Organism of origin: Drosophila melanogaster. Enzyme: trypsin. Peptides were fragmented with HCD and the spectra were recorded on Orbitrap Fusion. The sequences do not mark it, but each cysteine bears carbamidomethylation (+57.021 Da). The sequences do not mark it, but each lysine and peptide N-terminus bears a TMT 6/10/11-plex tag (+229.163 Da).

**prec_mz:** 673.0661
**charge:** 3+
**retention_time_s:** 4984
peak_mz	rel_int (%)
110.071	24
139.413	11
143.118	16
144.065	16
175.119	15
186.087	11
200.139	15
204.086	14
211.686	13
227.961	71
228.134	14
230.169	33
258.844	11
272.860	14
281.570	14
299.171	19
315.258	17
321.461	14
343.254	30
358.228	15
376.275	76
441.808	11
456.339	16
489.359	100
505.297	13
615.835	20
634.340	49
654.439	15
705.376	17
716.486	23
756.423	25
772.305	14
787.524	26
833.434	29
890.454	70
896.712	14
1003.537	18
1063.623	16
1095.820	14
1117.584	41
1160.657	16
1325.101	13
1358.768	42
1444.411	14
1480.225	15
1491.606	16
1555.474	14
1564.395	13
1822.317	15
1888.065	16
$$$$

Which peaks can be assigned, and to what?
186.087 QG internal; 200.139 IN-CO internal; 228.134 IN internal; 230.169 tag ion; 299.171 QGI internal; 358.228 b1; 376.275 y1; 489.359 y2; 505.297 b2; 634.340 b3; 705.376 b4; 716.486 y4; 787.524 y5; 833.434 b5; 890.454 b6; 1003.537 b7; 1117.584 b8

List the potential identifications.
QFEAQGINLANIIK (99%)

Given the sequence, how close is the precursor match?
Since the calculated m/z is 673.0664, the error works out to -0.4 ppm.

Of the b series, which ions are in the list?
b1, b2, b3, b4, b5, b6, b7 and b8.

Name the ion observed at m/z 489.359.
The ion y2 gives the peak at m/z 489.359; it corresponds to the last 2 residues (IK), charge 1+.